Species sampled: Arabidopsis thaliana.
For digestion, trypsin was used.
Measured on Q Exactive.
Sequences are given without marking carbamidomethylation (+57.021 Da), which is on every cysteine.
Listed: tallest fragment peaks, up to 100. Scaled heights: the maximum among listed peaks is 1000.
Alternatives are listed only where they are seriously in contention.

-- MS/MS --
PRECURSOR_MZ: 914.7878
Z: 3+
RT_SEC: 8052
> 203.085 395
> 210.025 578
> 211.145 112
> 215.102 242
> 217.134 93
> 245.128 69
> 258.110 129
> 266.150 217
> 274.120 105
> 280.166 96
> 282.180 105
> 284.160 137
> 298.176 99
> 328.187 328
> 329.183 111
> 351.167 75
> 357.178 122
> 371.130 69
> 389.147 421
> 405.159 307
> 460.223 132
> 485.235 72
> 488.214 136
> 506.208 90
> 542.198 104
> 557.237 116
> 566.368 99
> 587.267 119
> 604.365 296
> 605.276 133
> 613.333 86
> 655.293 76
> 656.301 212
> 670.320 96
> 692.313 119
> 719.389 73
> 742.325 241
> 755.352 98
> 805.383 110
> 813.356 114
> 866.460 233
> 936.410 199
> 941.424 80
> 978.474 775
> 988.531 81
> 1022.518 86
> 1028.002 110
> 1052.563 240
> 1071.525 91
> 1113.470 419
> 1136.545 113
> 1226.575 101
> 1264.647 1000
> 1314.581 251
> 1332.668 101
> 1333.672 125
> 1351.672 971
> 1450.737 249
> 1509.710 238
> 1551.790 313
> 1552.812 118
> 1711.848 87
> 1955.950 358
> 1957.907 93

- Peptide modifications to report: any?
  Nope.

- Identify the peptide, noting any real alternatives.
  1. MAADVLSVPFCTVSPDSVFDTEVKK, secure, 99%

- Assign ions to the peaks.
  {"b2": 203.085, "internal DV": 215.102, "internal PF-CO": 217.134, "internal PF": 245.128, "internal AAD": 258.110, "internal SVP-H2O": 266.150, "b3": 274.120, "internal SVP": 284.160, "internal DVL": 328.187, "internal AADV": 357.178, "b4": 389.147, "internal PFC": 405.159, "a5": 460.223, "b5": 488.214, "internal PFCT": 506.208, "y5": 604.365, "internal PFCTV": 605.276, "b7-H2O": 670.320, "y6": 719.389, "y7": 866.460, "y17^2+": 978.474, "y18^2+": 1028.002, "y9": 1052.563, "y19^2+": 1071.525, "y11": 1264.647, "y12-H2O": 1333.672, "y12": 1351.672, "y13": 1450.737, "y14": 1551.790, "y17": 1955.950}

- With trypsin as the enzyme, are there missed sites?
  1 missed, following K24.

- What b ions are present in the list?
  b2, b3, b4 and b5.

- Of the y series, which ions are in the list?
  y5, y6, y7, y9, y11, y12, y13, y14, y17, y18 and y19.

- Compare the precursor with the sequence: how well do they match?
  Compared with the calculated m/z (914.7837), the error amounts to +4.5 ppm.